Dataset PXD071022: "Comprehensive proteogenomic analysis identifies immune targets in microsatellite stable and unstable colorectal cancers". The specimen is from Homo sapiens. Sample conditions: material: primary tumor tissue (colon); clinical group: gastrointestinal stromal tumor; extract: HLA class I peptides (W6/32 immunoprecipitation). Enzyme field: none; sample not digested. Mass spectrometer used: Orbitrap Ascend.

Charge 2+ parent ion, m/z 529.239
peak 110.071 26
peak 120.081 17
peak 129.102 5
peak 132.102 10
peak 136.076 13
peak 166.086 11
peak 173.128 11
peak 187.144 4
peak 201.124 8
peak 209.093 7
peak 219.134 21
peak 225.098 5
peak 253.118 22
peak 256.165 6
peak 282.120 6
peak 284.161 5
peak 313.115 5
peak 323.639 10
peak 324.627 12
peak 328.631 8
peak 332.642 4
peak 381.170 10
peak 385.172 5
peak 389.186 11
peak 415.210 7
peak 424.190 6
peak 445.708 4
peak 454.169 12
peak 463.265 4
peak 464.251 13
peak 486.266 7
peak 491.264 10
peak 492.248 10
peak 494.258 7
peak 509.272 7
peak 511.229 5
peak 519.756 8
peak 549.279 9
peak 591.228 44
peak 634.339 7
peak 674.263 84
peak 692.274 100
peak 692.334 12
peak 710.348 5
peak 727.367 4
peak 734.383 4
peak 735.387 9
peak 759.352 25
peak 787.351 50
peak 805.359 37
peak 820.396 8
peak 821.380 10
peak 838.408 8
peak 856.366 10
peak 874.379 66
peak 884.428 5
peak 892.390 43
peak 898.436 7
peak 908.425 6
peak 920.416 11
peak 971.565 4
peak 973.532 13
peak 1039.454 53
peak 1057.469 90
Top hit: HSNDHTLSF (prob. 99%)
Mods: none | Formula: C45H64N14O16 | Calculated mass: 1056.4625 Da | Explained intensity: 60% | Cleavages seen: 7 of 8 | Protein match: Serine/threonine-protein kinase MRCK alpha (CDC42BPA, Q5VT25) | Protein positions: 1396-1404 | Species: Homo sapiens | Stretches of unproven order: N3-D4
Ion assignments:
- imm. H, 110.071
- imm. F, 120.081
- y1, 166.086
- int LS-CO, 173.128
- int LS, 201.124
- b2, 225.098
- y2, 253.118
- b4, 454.169
- b5, 591.228
- b6-H2O, 674.263
- b6, 692.274
- b7-H2O, 787.351
- b7, 805.359
- b8-H2O, 874.379
- b8, 892.390
- y8, 920.416
- precursor, 1057.469